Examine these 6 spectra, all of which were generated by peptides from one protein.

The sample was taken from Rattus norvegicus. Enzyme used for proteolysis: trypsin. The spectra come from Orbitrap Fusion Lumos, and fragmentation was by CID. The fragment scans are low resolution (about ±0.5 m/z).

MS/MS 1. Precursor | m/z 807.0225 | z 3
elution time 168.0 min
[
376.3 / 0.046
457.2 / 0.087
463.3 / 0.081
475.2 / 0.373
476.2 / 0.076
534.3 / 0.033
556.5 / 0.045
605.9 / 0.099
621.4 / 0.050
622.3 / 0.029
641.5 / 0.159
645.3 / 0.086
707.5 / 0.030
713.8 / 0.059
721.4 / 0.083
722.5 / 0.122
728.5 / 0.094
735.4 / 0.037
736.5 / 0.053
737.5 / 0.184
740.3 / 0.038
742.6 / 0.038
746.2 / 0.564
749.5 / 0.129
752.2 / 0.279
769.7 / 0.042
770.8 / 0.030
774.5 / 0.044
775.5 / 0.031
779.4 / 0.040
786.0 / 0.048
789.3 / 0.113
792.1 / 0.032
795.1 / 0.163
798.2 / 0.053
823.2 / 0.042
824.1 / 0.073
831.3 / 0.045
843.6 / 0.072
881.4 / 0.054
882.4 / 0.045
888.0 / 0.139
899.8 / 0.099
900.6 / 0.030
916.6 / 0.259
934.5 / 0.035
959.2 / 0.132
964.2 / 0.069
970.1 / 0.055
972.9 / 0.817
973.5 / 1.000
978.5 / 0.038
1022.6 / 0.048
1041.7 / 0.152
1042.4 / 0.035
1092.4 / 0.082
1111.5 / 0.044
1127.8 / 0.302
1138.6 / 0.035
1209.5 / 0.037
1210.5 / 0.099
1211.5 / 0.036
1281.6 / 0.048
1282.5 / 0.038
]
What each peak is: b16++ = 972.9, y4 = 475.2, b19++ = 1127.8, b15++ = 916.6, b4 = 737.5, b12++ = 795.1, b10++ = 641.5, b17++ = 1041.7, b14++ = 888.0, y15-H2O++ = 789.3, b9 = 1210.5, y4-H2O = 457.2, y6 = 645.3, b11++ = 721.4, b18++ = 1092.4, b6++ = 463.3, y4 13C = 476.2, b10 = 1281.6, y8 = 831.3, y7 = 774.5, b8 = 1111.5, y9 = 978.5, b10 13C = 1282.5, y11 = 1209.5, b9 13C = 1211.5, y10 = 1138.6
Suggested sequence: [TMT6plex]-C[Carbamidomethyl]EM[Oxidation]ASTGEVAC[Carbamidomethyl]FGEGIHTAF 99%

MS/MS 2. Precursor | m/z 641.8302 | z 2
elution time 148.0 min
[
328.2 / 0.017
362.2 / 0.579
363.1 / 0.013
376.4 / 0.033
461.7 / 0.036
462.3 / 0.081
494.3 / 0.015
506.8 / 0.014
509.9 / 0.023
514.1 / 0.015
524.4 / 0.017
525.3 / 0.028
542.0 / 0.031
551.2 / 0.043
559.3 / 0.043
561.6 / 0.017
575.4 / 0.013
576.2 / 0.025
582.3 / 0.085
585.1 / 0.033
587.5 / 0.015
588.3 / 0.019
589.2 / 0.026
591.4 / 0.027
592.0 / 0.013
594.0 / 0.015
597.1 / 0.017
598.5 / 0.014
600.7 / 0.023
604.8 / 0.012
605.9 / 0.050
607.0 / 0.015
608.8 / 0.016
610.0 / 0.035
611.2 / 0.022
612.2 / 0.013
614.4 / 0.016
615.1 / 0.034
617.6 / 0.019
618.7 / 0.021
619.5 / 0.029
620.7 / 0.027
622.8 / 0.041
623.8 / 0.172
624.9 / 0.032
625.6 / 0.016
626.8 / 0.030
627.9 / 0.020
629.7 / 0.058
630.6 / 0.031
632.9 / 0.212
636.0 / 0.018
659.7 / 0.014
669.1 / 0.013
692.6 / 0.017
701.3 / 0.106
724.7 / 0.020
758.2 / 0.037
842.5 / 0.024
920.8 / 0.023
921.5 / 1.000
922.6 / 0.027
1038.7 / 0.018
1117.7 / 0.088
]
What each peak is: b7 = 921.5, y3 = 362.2, precursor-H2O++ = 632.9, b5 = 701.3, b9 = 1117.7, y5 = 582.3, y4 = 525.3, b7 13C = 922.6, y3 13C = 363.1
Suggested sequence: [TMT6plex]-AADTIGYPVM[Oxidation] 98%

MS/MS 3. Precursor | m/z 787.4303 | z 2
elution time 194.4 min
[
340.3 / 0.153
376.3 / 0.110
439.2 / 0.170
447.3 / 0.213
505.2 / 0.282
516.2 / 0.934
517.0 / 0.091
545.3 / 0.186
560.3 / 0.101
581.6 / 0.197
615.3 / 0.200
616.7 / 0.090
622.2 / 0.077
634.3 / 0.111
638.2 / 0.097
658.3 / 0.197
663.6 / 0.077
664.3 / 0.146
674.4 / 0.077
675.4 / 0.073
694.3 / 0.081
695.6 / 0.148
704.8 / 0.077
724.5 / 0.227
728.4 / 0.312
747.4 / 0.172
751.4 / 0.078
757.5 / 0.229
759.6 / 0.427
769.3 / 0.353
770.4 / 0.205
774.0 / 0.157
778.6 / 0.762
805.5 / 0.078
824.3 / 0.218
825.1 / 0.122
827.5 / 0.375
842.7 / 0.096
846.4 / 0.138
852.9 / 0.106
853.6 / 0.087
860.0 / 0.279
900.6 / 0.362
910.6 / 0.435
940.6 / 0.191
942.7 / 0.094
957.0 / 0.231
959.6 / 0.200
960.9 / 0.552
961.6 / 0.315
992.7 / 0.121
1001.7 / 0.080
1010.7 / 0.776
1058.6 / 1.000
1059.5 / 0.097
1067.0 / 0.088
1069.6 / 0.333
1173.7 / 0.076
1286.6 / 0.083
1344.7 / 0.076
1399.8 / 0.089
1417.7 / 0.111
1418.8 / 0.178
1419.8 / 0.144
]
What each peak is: y9 = 1058.6, b3 = 516.2, precursor-H2O++ = 778.6, b6 = 827.5, b8 = 1069.6, b5 = 728.4, y4 = 505.2, y8 = 959.6, b4 = 615.3, b7 = 940.6, y6 = 747.4, y7 = 846.4, y5 = 634.3, y9 13C = 1059.5, b11 = 1399.8, b10 = 1286.6, y10 = 1173.7
Suggested sequence: [TMT6plex]-GNDVLVIECNLR 99%

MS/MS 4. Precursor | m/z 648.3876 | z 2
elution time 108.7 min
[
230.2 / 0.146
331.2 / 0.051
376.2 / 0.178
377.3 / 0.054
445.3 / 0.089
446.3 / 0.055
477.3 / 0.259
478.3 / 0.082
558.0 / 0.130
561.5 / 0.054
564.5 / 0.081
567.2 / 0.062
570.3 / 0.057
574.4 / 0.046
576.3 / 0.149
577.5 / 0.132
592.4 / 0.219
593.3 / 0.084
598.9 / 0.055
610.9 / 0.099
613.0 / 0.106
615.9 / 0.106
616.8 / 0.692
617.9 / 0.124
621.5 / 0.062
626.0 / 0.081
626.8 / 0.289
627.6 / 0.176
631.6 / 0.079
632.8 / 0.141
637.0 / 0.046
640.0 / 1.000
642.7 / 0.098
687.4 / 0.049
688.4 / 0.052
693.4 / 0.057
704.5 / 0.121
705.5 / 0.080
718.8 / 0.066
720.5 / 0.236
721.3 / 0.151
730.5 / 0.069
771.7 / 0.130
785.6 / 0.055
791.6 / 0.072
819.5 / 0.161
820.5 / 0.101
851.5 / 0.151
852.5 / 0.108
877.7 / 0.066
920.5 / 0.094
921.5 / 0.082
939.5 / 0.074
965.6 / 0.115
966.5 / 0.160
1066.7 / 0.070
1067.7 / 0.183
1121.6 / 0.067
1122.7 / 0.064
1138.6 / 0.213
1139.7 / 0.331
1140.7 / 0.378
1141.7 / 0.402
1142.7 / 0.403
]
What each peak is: y2 = 477.3, b4 = 720.5, b3 = 592.4, y1 = 376.2, b5 = 819.5, y5 = 851.5, y3 = 576.3, y4 = 704.5, y6 = 965.6, b5 13C = 820.5, b6 = 920.5, b2 = 445.3, b3 13C = 593.3, y2 13C = 478.3, a5 = 791.6, y1 13C = 377.3, b1 = 331.2, y4-NH3 = 687.4, b3-H2O = 574.4
Suggested sequence: [TMT6plex]-TNFQVTK[TMT6plex] 99%

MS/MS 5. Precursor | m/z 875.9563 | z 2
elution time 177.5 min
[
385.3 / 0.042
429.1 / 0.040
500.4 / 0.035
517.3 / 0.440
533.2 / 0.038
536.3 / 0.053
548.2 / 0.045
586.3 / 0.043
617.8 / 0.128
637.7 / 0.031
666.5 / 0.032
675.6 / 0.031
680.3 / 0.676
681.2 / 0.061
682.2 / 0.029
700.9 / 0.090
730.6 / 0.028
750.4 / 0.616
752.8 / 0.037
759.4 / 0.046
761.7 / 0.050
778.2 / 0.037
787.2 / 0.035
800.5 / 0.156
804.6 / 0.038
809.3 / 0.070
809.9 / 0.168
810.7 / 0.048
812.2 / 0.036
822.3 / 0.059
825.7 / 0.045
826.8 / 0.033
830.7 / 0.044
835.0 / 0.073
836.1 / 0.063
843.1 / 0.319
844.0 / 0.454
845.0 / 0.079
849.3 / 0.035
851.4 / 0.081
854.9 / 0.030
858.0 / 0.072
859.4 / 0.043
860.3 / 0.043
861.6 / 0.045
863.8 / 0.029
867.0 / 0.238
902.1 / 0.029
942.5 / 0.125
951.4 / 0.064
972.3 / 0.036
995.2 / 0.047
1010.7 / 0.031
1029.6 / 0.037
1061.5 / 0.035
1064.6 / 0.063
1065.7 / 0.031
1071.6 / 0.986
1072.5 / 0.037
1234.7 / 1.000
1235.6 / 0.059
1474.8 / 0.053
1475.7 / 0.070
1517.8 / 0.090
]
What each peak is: b9 = 1234.7, b8 = 1071.6, y6 = 680.3, y5 = 517.3, precursor-H2O++ = 867.0, b5 = 800.5, b7 = 942.5, b12 = 1517.8, y7 = 809.3, y9 = 951.4, y10 = 1064.6, y6 13C = 681.2, b9 13C = 1235.6, b3 = 586.3, b8 13C = 1072.5, y10 13C = 1065.7
Suggested sequence: [TMT6plex]-QIDTLAAEYPSVTN 99%

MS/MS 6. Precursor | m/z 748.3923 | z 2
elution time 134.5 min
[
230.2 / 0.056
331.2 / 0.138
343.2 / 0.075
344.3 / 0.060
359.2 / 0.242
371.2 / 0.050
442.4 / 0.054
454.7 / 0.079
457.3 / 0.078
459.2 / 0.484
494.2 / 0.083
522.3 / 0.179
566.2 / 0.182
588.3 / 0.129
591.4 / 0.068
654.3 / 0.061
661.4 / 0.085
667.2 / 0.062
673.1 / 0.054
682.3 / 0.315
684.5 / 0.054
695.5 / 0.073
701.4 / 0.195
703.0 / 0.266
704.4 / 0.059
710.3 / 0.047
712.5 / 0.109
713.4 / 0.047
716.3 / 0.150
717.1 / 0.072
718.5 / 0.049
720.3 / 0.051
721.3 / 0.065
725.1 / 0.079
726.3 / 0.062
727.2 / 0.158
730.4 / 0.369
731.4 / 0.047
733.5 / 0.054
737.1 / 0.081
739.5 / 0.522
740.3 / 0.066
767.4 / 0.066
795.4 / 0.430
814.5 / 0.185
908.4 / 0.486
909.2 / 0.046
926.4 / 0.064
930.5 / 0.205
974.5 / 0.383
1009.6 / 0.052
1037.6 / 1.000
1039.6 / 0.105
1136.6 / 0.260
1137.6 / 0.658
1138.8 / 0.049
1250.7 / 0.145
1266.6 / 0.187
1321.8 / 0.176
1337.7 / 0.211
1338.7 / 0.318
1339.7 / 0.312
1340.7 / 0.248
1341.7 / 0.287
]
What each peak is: b6 = 1037.6, y9 = 1137.6, precursor-H2O++ = 739.5, b5 = 908.4, y4 = 459.2, b4 = 795.4, y8 = 974.5, b3 = 682.3, b7 = 1136.6, b1 = 359.2, y6 = 701.4, y7 = 814.5, b2 = 522.3, b9 = 1321.8, b8 = 1250.7, a1 = 331.2, y5 = 588.3, a2 = 494.2, y3-NH3 = 343.2, a4 = 767.4, a3 = 654.3, y6-NH3 = 684.5, a6 = 1009.6, y9 13C = 1138.8
Suggested sequence: [TMT6plex]-EYC[Carbamidomethyl]IIEVNAR 99%

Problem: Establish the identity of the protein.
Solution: Carbamoyl-phosphate synthase [ammonia], mitochondrial (Cps1, P07756).

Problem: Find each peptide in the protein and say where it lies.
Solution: AADTIGYPVM (576-585), EYCIIEVNAR (709-718), QIDTLAAEYPSVTN (943-956), GNDVLVIECNLR (1248-1259), CEMASTGEVACFGEGIHTAF (1327-1346), TNFQVTK (1465-1471).

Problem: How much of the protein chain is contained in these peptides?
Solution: Out of 1500 residues, 73; that is 5%.